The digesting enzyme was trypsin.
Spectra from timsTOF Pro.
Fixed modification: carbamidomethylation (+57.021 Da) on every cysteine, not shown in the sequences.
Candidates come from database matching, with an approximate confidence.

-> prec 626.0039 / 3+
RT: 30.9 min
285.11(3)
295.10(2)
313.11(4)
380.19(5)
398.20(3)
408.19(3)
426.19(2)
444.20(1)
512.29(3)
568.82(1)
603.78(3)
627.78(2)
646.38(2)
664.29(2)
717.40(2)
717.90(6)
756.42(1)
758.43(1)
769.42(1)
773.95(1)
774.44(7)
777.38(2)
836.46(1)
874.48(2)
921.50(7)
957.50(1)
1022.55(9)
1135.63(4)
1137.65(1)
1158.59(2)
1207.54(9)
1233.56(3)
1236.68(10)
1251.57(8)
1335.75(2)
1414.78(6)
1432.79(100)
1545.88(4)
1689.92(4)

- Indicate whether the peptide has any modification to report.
  No, nothing to report.

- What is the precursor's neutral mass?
  It is 1874.990 Da, since (m/z − 1.00728) × 3 gives that value.

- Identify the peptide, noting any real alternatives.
  EGGSIPVTLTFQEELKK
Posterior probability: 99%

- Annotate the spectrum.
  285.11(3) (?)
295.10(2) (?)
313.11(4) (b4-H2O+)
380.19(5) (?)
398.20(3) (?)
408.19(3) (?)
426.19(2) (b5-H2O+)
444.20(1) (?)
512.29(3) (?)
568.82(1) (?)
603.78(3) (?)
627.78(2) (?)
646.38(2) (y5+)
664.29(2) (?)
717.40(2) (?)
717.90(6) (?)
756.42(1) (y6-H2O+)
758.43(1) (?)
769.42(1) (?)
773.95(1) (?)
774.44(7) (y6+)
777.38(2) (?)
836.46(1) (b9-H2O+)
874.48(2) (?)
921.50(7) (y7+)
957.50(1) (?)
1022.55(9) (y8+)
1135.63(4) (y9+)
1137.65(1) (?)
1158.59(2) (?)
1207.54(9) (?)
1233.56(3) (?)
1236.68(10) (y10+)
1251.57(8) (?)
1335.75(2) (y11+)
1414.78(6) (y12-H2O+)
1432.79(100) (y12+)
1545.88(4) (y13+)
1689.92(4) (y15+)

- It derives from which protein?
  Peptidase M20 dimerisation domain-containing protein (PDIGIT_LOCUS6745, A0A9W4XUT8), residues 512 to 528.